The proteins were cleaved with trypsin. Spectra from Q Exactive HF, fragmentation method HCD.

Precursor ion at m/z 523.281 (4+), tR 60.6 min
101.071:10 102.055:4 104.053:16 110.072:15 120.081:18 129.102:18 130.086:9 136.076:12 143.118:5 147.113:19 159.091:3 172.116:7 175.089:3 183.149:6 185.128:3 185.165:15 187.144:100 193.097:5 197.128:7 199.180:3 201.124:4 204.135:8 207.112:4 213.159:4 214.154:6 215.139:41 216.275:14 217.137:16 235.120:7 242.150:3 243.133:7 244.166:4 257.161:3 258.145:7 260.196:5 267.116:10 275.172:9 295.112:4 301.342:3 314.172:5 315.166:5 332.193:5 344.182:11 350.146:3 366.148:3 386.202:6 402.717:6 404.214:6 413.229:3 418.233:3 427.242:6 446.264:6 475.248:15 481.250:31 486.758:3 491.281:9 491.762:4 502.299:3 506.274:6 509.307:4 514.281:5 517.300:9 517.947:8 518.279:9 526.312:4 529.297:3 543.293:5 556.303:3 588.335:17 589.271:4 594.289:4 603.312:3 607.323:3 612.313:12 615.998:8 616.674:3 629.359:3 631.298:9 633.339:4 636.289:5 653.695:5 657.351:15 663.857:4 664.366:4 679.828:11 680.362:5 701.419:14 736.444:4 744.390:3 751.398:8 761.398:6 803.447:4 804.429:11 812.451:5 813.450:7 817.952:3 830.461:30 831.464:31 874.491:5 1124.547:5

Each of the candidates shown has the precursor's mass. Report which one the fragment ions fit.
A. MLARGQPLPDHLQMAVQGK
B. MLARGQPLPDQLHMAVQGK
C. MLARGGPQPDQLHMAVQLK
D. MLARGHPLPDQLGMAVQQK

Option A: MLARGQPLPDHLQMAVQGK.

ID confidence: very strong
Peak labels:
101.071  Imm-Q
104.053  Imm-M
110.072  Imm-H
129.102  y1-H2O
130.086  y1-NH3
147.113  y1
204.135  y2
217.137  a2
315.166  y3-NH3
332.193  y3
502.299  y5
506.274  y9(2+)
529.297  b5
603.312  y11-H2O(2+)
612.313  y11(2+)
615.998  y17(3+)
629.359  a6
633.339  y6
653.695  y18(3+)
657.351  b6
761.398  y7
874.491  y8
Apparently also in the isolation window: TLEIALEQK [z=2] - b2 215.139, y2 275.172, b3 344.182, y3 404.214, y4 517.300, y5 588.335, y6 701.419, y7 830.461